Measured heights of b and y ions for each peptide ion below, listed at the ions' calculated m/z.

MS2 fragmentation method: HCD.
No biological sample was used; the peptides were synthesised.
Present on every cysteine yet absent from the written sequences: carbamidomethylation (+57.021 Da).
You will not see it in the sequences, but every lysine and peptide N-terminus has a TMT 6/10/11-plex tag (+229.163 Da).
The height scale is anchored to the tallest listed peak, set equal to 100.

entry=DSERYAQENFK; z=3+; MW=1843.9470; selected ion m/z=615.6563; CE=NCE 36
#|ProductMz|Rel. Int.|ion
1|345.197|67|b1
2|359.190|55|b4(2+)
3|376.276|100|y1
4|432.229|27|b2
5|440.722|9|b5(2+)
6|476.240|12|b6(2+)
7|523.344|70|y2
8|540.270|21|b7(2+)
9|561.272|45|b3
10|604.791|48|b8(2+)
11|637.387|91|y3
12|642.849|33|y8(2+)
13|661.812|36|b9(2+)
14|707.370|6|y9(2+)
15|717.373|6|b4
16|735.347|15|b10(2+)
17|750.886|88|y10(2+)
18|766.430|58|y4
19|880.436|3|b5
20|894.488|24|y5
21|951.473|6|b6
22|965.525|21|y6
23|1128.589|18|y7
24|1208.574|6|b8
25|1322.617|6|b9

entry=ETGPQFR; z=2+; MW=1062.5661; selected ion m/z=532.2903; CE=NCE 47
#|ProductMz|Rel. Int.|ion
1|175.119|55|y1
2|274.153|2|y4(2+)
3|322.187|10|y2
4|359.213|29|b1
5|450.246|2|y3
6|460.260|21|b2
7|517.282|100|b3
8|547.299|7|y4
9|604.320|9|y5
10|614.335|3|b4
11|705.368|18|y6
12|742.393|10|b5

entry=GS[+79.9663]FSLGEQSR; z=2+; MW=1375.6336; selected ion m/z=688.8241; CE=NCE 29
#|ProductMz|Rel. Int.|ion
1|175.119|57|y1
2|262.151|15|y2
3|287.192|34|b1
4|390.210|75|y3
5|454.190|45|b2
6|519.252|11|y4
7|576.274|62|y5
8|776.390|43|y7
9|801.375|11|b5
10|858.396|15|b6
11|923.458|100|y8
12|987.439|24|b7
13|1115.497|7|b8
14|1202.529|10|b9

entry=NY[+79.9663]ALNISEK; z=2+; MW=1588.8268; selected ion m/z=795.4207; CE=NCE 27
#|ProductMz|Rel. Int.|ion
1|344.213|26|b1
2|376.276|100|y1
3|505.318|21|y2
4|587.243|24|b2
5|592.350|57|y3
6|658.280|28|b3
7|705.434|34|y4
8|771.364|40|b4
9|819.477|29|y5
10|885.407|29|b5
11|932.561|22|y6
12|998.491|35|b6
13|1003.599|14|y7
14|1214.566|20|b8

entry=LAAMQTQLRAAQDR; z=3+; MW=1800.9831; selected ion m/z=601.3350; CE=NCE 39
#|ProductMz|Rel. Int.|ion
1|175.119|100|y1
2|290.146|5|y2
3|343.254|21|b1
4|358.694|1|y6(2+)
5|414.291|21|b2
6|415.236|5|y7(2+)
7|418.204|6|y3
8|479.265|3|y8(2+)
9|485.328|62|b3
10|489.242|11|y4
11|529.789|3|y9(2+)
12|560.279|24|y5
13|593.818|3|y10(2+)
14|616.369|38|b4
15|621.863|8|b9(2+)
16|657.382|5|b10(2+)
17|659.338|3|y11(2+)
18|692.900|6|b11(2+)
19|694.857|9|y12(2+)
20|730.375|25|y13(2+)
21|744.428|15|b5
22|756.930|6|b12(2+)
23|814.443|34|b13(2+)
24|845.475|4|b6
25|957.522|1|y8
26|973.534|3|b7

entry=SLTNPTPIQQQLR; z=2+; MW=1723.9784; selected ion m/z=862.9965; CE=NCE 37
#|ProductMz|Rel. Int.|ion
1|175.119|43|y1
2|288.203|9|y2
3|317.202|100|b1
4|416.262|7|y3
5|430.286|59|b2
6|441.761|3|y7(2+)
7|531.334|55|b3
8|544.320|10|y4
9|645.377|90|b4
10|648.357|1|y11(2+)
11|672.379|12|y5
12|742.430|10|b5
13|785.463|4|y6
14|843.477|39|b6
15|882.516|46|y7
16|940.530|4|b7
17|983.563|7|y8
18|1053.614|8|b8
19|1080.616|70|y9
20|1181.673|4|b9
21|1194.659|21|y10
22|1295.707|24|y11
23|1309.731|2|b10
24|1408.791|9|y12
25|1550.874|7|b12

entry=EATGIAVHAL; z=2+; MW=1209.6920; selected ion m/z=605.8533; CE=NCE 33
#|ProductMz|Rel. Int.|ion
1|203.139|2|y2
2|340.198|46|y3
3|359.213|3|b1
4|430.250|2|b2
5|439.266|4|y4
6|504.787|90|b8(2+)
7|510.303|2|y5
8|531.298|3|b3
9|540.306|45|b9(2+)
10|588.319|10|b4
11|701.403|21|b5
12|772.440|70|b6
13|871.509|100|b7